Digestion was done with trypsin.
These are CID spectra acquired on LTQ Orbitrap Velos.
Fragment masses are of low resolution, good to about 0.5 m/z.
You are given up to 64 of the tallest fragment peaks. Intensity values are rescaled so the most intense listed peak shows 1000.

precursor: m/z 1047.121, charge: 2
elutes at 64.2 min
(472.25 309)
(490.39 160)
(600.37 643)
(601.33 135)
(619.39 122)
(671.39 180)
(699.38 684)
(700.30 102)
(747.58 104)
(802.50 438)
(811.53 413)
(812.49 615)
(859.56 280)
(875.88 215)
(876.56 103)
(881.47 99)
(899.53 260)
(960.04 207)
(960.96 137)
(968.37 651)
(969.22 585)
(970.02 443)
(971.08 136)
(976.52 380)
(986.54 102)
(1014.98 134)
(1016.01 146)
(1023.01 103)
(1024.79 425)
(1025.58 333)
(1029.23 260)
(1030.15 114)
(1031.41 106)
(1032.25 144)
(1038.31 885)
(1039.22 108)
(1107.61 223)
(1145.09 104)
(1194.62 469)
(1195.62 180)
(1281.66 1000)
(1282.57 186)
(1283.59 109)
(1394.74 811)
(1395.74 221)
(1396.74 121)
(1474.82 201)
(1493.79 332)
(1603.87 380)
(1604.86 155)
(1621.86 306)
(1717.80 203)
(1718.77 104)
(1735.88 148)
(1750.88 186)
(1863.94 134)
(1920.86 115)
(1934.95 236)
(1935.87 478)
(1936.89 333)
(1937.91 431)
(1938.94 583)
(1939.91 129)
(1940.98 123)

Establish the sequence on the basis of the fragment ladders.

The precursor m/z of 1047.121 at charge 2+ translates to a neutral mass of 2092.227 Da.

Series: y; read from: C-terminus; start: water plus a proton (19.018):
y2 490.39: +471.37 = a gap that may be K(+229.16) + N (this step gives no order)
y3 619.39: +129.00 = E
y4 976.52: +357.13 = K(+229.16)
y5 1107.61: +131.09 = M
y6 1194.62: +87.01 = S
y7 1281.66: +87.04 = S
y8 1394.74: +113.08 = L/I
y9 1493.79: +99.05 = V
y10 1621.86: +128.07 = Q
y11 1750.88: +129.02 = E
Beyond the last y ion, up to the whole peptide (MH+): 342.35 = L/I with the terminal +229.16

b ladder, read from the N-terminal end, beginning with a proton (1.007):
b2 472.25: +471.24 = a gap that may be E + L/I, or N + Q, after taking off the terminal +229.16 (this step gives no order)
b3 600.37: +128.12 = Q
b4 699.38: +99.01 = V
b5 812.49: +113.11 = L/I
b6 899.53: +87.04 = S
b7 986.54: +87.01 = S
b9 1474.82: +488.28 = a gap that may be K(+229.16) + M (this step gives no order)
b10 1603.87: +129.05 = E
b11 1717.80: +113.93 = N
Spacing between the final b ion and MH+ minus water: 357.42 = K(+229.16)

Spectrum assigned to (tmt)-LEQVLSSMK(tmt)ENK(tmt) (calc. 2092.217 Da). The mass differences alone cannot distinguish L from I.

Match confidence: 99%
Peak assignments: 472.25 = b2 | 490.39 = y2 | 600.37 = b3 | 619.39 = y3 | 671.39 = a4 | 699.38 = b4 | 700.30 = b4 13C | 747.58 = y9++ | 802.50 = b10++ or y10-H2O++ | 811.53 = y10++ | 812.49 = b5 | 859.56 = b11++ | 875.88 = y11++ | 881.47 = b6-H2O | 899.53 = b6 | 976.52 = y4 | 986.54 = b7 | 1038.31 = p-H2O++ | 1107.61 = y5 | 1194.62 = y6 | 1195.62 = y6 13C | 1281.66 = y7 | 1282.57 = y7 13C | 1394.74 = y8 | 1395.74 = y8 13C | 1474.82 = b9 | 1493.79 = y9 | 1603.87 = b10 | 1621.86 = y10 | 1717.80 = b11 | 1718.77 = b11 13C | 1750.88 = y11